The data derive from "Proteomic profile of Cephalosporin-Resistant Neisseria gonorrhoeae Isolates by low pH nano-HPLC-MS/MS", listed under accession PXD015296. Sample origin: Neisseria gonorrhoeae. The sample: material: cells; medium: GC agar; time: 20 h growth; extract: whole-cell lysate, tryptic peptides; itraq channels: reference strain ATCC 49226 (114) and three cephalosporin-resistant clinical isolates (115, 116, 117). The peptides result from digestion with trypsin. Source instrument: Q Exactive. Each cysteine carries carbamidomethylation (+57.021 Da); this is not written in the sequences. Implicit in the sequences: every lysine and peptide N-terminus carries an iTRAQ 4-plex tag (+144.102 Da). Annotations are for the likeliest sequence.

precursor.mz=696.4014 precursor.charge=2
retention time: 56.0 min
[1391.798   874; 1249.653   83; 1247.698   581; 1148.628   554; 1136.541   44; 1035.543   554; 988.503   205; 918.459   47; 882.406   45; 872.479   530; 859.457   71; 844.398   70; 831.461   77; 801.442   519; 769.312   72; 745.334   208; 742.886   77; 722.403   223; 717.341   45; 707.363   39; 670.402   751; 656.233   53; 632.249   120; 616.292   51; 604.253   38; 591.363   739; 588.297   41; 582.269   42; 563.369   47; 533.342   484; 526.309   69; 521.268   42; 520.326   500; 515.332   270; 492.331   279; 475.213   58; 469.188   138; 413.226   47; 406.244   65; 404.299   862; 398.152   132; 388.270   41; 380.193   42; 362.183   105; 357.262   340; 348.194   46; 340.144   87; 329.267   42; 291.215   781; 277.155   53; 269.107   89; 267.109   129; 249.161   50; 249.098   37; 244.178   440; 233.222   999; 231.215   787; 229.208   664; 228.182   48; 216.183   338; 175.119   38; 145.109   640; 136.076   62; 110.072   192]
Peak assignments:
* 110.072 = imm. H
* 136.076 = imm. Y
* 145.109 = cleaved tag
* 216.183 = a1
* 244.178 = b1
* 249.098 = HE-H2O internal
* 249.161 = LY-CO internal
* 267.109 = HE internal
* 269.107 = MH internal
* 277.155 = LY internal
* 291.215 = y1
* 329.267 = a2
* 340.144 = AMH internal
* 348.194 = LYA internal
* 357.262 = b2
* 362.183 = HEL-H2O internal
* 380.193 = HEL internal
* 398.152 = MHE internal
* 404.299 = y2
* 469.188 = AMHE internal
* 492.331 = a3
* 515.332 = y3-H2O
* 520.326 = b3
* 533.342 = y3
* 563.369 = a4
* 591.363 = b4
* 670.402 = y4
* 722.403 = b5
* 801.442 = y5
* 859.457 = b6
* 872.479 = y6
* 988.503 = b7
* 1035.543 = y7
* 1148.628 = y8
* 1391.798 = p
First choice: VLYAMHELK (confidence 0.99)
Modified residues: only the fixed ones
Chemical formula: C59[13C]6H106N14[15N]2O15S
Monoisotopic mass: 1390.7886 Da
Share of listed intensity explained: 71%
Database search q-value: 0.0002
Neutral mass: 1390.788 Da
Residues the ladder does not order: none